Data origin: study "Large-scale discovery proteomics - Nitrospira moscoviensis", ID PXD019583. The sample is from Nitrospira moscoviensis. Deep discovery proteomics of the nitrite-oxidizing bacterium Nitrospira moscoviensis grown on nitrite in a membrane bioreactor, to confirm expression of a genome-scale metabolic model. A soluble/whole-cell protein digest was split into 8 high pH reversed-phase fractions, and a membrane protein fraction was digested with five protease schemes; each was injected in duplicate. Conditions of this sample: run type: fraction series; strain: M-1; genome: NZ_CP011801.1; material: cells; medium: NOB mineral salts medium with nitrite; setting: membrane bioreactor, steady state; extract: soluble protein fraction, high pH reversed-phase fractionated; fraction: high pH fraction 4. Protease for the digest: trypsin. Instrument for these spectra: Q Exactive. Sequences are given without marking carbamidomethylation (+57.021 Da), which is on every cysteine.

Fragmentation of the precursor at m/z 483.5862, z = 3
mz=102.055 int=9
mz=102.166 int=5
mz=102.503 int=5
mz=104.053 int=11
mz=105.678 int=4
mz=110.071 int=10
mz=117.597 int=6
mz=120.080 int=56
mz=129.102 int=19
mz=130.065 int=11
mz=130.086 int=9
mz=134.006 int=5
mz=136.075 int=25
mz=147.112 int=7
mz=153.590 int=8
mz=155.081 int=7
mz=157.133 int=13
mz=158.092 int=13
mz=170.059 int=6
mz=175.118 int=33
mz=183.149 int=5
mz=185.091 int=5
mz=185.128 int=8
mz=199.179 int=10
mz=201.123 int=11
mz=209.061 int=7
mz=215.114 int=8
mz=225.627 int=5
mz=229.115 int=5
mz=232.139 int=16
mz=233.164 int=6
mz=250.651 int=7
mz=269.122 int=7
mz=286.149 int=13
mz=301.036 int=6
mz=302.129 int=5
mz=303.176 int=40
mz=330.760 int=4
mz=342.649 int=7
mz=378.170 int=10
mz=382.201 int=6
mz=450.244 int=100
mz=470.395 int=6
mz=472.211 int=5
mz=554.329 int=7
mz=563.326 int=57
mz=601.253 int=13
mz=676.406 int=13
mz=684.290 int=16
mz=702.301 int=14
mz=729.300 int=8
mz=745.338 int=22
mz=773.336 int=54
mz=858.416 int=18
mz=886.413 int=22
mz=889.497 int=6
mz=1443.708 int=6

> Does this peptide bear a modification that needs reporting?
No, none to report.

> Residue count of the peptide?
13 amino acid residues.

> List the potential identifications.
ERGEETALLFAGR
Chance of being right: 99%

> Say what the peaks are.
mz,ion
450.244,y4
563.326,y5
120.080,imm F
773.336,b7
303.176,y3
175.118,y1
886.413,b8
745.338,a7
232.139,y2
684.290,b6-H2O
702.301,b6
601.253,b5
676.406,y6
286.149,b2
157.133,AL-CO internal
158.092,y1-NH3
378.170,b7-H2O^2
102.055,a1
215.114,y2-NH3
185.128,AL internal
342.649,b6-H2O^2
269.122,b2-NH3
472.211,b4
225.627,y4^2

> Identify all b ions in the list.
b2, b4, b5, b6, b7 and b8.

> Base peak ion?
The signal at m/z 450.244 is annotated y4: the last 4 residues (FAGR), charge 1+.